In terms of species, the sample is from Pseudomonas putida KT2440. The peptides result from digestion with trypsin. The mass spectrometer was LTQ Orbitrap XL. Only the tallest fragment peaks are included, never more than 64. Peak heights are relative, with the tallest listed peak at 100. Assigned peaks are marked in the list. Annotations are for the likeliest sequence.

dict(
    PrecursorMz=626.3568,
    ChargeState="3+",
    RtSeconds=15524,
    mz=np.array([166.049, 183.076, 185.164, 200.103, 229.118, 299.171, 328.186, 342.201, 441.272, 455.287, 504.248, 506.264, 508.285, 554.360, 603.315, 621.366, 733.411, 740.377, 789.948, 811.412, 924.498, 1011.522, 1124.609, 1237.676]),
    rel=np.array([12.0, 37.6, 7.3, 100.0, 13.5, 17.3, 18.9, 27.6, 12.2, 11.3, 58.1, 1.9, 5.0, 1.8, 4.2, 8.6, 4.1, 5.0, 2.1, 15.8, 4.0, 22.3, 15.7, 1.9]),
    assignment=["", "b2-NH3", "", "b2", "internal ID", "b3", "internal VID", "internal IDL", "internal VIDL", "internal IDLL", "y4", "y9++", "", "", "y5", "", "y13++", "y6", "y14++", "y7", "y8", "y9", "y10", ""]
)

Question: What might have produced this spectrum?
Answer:
1) AQVIDLLLSIAHVPMEK	0.99

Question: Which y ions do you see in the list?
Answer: y4, y5, y6, y7, y8, y9, y10, y13 and y14.

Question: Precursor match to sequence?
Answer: We calculate m/z 626.3570, so the error is -0.3 ppm.